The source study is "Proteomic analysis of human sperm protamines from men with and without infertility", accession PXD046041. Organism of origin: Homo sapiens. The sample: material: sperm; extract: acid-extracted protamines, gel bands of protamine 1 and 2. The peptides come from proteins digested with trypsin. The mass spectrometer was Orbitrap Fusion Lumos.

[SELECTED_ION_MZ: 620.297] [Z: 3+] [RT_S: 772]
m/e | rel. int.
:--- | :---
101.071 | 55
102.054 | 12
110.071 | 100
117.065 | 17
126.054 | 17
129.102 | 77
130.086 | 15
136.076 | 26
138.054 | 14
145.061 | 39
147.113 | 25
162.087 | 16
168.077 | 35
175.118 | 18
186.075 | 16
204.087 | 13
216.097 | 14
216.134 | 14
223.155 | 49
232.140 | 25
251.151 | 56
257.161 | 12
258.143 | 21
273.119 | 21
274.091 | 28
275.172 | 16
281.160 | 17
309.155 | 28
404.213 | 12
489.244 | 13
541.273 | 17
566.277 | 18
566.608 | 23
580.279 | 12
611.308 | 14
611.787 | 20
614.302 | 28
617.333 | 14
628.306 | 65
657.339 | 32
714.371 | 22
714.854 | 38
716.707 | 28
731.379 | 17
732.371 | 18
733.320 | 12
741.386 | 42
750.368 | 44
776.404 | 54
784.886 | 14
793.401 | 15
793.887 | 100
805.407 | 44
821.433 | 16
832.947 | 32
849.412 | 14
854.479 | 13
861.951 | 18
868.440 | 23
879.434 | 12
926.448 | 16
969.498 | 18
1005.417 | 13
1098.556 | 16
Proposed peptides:
  SGQSADSKQ[Deamidated]DLLSHEQK | 99%
Modifications: deamidation on Q9 | Formula: C75H123N23O32 | Calculated monoisotopic mass: 1857.8704 Da | Explained intensity: 53% | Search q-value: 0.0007 | Protein: Semenogelin-2 (SEMG2, Q02383) | Location: 527-543
Peak labels:
ion	m/z
imm Q	101.071
imm E	102.054
imm H	110.071
a2	117.065
y1-H2O	129.102
y1-NH3	130.086
b2	145.061
y1	147.113
internal QS	216.097
internal SK	216.134
y2-H2O	257.161
y2-NH3	258.143
b3	273.119
y2	275.172
y3	404.213
y4	541.273
precursor-H2O+++	614.302
y5	628.306
y11++	657.339
y12++	714.854
y6	741.386
y13++	750.368
y14-H2O++	784.886
y14++	793.887
y15-NH3++	849.412
y7	854.479
y8	969.498
b10	1005.417
y9	1098.556